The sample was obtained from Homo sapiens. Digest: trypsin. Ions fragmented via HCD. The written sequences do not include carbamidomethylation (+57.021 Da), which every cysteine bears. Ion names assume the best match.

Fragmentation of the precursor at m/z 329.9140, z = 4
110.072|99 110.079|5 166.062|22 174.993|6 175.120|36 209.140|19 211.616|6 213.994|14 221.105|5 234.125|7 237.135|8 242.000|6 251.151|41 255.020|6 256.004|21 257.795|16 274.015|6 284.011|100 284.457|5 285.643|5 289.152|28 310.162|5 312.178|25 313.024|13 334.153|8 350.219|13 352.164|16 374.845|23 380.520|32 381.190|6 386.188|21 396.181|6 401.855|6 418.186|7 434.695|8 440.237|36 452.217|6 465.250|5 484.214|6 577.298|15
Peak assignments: {"y1 +R": 175.12, "y2 +H": 312.18, "y3 +Q": 440.24, "y4 +H": 577.30, "y4^2": 289.15, "y7^2 +DQM(ox)": 484.21, "y9^3 +HV": 401.86, "b2 +IH": 251.15, "b3 +V": 350.22, "b4 +D": 465.25, "y6-17^2": 418.19, "y7-64^2": 452.22, "int HV-28": 209.14, "int HV": 237.14, "int HVD": 352.16, "immonium H": 110.07}
Hits:
1. IHVDQM(ox)HQHR	secure
Mods: oxidation on M6
Elemental formula: C54H85N21O16S
Precursor error: +4.9 ppm
Explained intensity: 51%
Cleavages seen: 8 of 9
Protein's organism: Homo sapiens